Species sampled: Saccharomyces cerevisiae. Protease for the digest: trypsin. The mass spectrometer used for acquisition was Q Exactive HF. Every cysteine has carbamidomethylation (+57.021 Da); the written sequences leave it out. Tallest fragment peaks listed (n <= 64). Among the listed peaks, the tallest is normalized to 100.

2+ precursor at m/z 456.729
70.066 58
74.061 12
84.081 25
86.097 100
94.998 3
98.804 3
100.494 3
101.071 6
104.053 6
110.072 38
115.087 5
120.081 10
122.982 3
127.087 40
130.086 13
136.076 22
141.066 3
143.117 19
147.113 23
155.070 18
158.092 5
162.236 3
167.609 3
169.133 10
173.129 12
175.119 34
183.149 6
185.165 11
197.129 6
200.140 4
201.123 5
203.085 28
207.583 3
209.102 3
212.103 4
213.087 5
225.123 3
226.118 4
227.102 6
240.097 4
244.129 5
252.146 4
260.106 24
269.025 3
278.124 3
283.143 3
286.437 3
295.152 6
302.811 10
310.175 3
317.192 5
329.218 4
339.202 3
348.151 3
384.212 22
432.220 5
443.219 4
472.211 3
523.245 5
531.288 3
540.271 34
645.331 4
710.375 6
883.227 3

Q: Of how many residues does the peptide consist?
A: Peptide length = 8 residues.

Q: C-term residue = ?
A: It is arginine (R).

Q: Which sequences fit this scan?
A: AMGIPMHR (confidence 0.95)

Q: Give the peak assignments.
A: 70.066 P immonium | 86.097 L/I immonium | 104.053 M immonium | 110.072 H immonium | 158.092 y1-NH3 | 175.119 y1 | 203.085 b2 | 260.106 b3 | 295.152 y2-NH3 | 443.219 y3 | 523.245 y4-NH3 | 540.271 y4 | 710.375 y6

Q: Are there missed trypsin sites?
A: Zero missed sites.

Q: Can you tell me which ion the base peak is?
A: The ion observed at m/z 86.097 is L/I immonium. It represents the immonium ion of leucine or isoleucine.

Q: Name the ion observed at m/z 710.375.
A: The identity of the m/z 710.375 peak is y6: the last 6 residues (GIPMHR), charge 1+.

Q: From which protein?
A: Acetyl-CoA carboxylase (ACC1, Q00955), residues 407 to 414.